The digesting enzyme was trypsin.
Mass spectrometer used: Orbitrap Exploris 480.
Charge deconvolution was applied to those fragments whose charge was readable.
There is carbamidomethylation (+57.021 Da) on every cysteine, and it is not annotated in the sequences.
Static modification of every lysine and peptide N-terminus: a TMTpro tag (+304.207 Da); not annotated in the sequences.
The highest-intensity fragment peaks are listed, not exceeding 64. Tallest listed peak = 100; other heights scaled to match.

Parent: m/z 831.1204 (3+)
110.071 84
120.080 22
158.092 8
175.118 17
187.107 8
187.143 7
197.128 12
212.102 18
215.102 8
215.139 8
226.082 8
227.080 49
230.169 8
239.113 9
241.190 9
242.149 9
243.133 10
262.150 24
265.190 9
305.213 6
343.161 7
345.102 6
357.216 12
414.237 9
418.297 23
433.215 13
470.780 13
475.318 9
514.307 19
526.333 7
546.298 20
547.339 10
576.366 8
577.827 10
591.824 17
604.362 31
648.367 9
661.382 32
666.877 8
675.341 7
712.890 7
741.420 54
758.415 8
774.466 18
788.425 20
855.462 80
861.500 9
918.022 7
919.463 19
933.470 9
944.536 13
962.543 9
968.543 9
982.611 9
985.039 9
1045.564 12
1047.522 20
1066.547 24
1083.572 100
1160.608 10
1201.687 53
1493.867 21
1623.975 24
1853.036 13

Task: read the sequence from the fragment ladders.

Precursor (3+) at m/z 831.1204: neutral mass 2490.339 Da.

Reading from the C-terminal end, the y series starts at water plus a proton (19.018):
y1 175.118: +156.100 = R
y ion 433.215: +258.097 = possibly E + E
y ion 546.298: +113.083 = L/I
y ion 675.341: +129.043 = E
y ion 788.425: +113.084 = L/I
y ion 919.463: +131.038 = M
y ion 1047.522: +128.059 = Q
y ion 1160.608: +113.086 = L/I
Last y ion to MH+: 1330.74 = an unread stretch

b ladder (N-terminus first), start = proton (1.007):
b1 418.297: +417.290 = L/I with the terminal +304.21
b2 547.339: +129.042 = E
b3 661.382: +114.043 = N
b4 774.466: +113.084 = L/I
b5 861.500: +87.034 = S
b6 962.543: +101.043 = T

From b 962.543, y 1160.608 and the neutral mass: 369.20 = an unread stretch

Together the steps give LENLST[369.20 Da]LQMLEL[258.097 Da]R, with each open stretch written as its mass. L stands for leucine or isoleucine, which have the same mass.

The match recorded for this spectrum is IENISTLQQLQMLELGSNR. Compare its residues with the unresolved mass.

LQQ accounts for the 369.20 gap (calc. 369.201).
GSN accounts for the 258.097 gap (calc. 258.096).
Whole peptide: calculated 2490.344 Da, measured 2490.339.

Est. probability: 0.99
Fragment ions:
158.092  y(1)-NH3
175.118  y(1)
305.213  tag ion
418.297  b(1)
433.215  y(4)
546.298  y(5)
547.339  b(2)
661.382  b(3)
675.341  y(6)
774.466  b(4)
788.425  y(7)
861.500  b(5)
919.463  y(8)
944.536  b(6)-H2O
962.543  b(6)
1047.522  y(9)
1160.608  y(10)